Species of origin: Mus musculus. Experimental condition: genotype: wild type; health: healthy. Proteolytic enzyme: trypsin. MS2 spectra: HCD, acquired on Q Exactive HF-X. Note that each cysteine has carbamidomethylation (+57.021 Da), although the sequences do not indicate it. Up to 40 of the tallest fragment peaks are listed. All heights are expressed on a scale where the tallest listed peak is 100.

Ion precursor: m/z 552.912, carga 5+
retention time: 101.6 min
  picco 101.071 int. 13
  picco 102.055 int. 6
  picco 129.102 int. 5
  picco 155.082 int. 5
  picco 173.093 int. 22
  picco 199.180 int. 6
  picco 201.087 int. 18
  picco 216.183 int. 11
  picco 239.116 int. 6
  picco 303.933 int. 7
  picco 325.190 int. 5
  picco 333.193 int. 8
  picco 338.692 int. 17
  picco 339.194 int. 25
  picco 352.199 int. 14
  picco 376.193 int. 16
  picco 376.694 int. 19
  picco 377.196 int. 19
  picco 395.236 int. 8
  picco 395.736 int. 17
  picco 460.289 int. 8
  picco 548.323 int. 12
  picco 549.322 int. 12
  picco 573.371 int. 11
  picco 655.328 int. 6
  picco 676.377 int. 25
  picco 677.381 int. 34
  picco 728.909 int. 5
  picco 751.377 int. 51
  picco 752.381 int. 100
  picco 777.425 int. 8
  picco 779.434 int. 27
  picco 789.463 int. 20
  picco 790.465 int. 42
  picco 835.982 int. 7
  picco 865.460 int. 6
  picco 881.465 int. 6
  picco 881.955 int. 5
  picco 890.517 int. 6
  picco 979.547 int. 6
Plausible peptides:
#1 AEIINHLADLLTDQREEILLANKK (prob. 0.90)
Modifications: none
Elemental formula: C121H206N34O39
Explained intensity: 19%
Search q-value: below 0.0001
Protein match: Delta-1-pyrroline-5-carboxylate synthase (Aldh18a1, Q9Z110)
Residues: 386-409
Taxon: Mus musculus
Neutral mass: 2759.524 Da
What each peak is:
- 101.071: imm Q
- 102.055: imm E
- 129.102: y1-H2O
- 173.093: a2
- 201.087: b2
- 460.289: y4
- 573.371: y5
- 728.909: y12²⁺
- 779.434: y13²⁺
- 835.982: y14²⁺
Probably co-isolated: THLPVQLLPSSFWK [z=3] - b2 239.116, y2 333.193, b3 352.199, b5 548.323, b6 676.377, y6 751.377, b7 789.463